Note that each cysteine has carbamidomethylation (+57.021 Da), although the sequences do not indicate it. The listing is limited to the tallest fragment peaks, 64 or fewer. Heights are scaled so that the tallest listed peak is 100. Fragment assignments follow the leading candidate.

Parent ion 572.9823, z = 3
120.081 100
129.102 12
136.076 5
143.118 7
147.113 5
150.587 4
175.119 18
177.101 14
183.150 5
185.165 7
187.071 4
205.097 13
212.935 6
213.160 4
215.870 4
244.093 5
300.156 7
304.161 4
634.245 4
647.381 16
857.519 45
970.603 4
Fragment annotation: imm F 120.081; y8 857.519; y1 175.119; y6 647.381; a2 177.101; b2 205.097; ADI internal 300.156; DGA internal 244.093; b7 634.245; y9 970.603; AD internal 187.071
Suggested sequence: FGDGAADILPLSGLSKR
Posterior probability: 0.90
Could also be: none close
PTMs: none; Formula: C76H125N21O24; Mass error: +2.6 ppm; Backbone bonds with an ion: 6 of 16; Precursor neutral mass: 1715.925 Da; Residues whose order the peaks leave open: F1-G2, D3-D7, P10-L11, S12-K16

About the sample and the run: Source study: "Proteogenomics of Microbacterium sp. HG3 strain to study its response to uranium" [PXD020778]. The sample originates from Microbacterium sp. Recorded for this sample: strain: HG3. Cleaved with trypsin. Data were collected on Q Exactive HF.